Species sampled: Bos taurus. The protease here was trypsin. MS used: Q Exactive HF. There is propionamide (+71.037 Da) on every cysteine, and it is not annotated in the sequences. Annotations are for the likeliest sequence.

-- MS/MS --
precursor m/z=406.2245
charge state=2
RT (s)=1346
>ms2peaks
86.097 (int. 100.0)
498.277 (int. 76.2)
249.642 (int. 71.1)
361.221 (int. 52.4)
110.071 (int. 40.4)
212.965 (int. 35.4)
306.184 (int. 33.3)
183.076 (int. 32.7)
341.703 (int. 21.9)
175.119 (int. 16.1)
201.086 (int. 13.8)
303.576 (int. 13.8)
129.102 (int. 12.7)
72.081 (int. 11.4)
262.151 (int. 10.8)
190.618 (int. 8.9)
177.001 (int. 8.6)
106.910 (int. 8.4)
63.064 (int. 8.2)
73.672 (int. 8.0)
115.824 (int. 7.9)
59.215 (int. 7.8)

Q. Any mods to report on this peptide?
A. Yes, the peptide is modified: acetylation on the N-terminus.

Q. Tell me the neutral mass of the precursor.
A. 810.434 Da = 2 × (m/z − 1.00728).

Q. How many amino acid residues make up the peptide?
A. Length: 7 residues.

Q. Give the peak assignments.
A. imm(V) at 72.081 | imm(L/I) at 86.097 | imm(H) at 110.071 | y1 at 175.119 | b2-18 at 183.076 | b2 at 201.086 | y4^2+ at 249.642 | y2 at 262.151 | y5^2+ at 306.184 | y6^2+ at 341.703 | y3 at 361.221 | y4 at 498.277

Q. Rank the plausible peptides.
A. (+42.01)-SALHVSR (confident, 99%)

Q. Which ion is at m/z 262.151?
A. mz=262.151; ion=y2; description=the last 2 residues (SR), charge 1+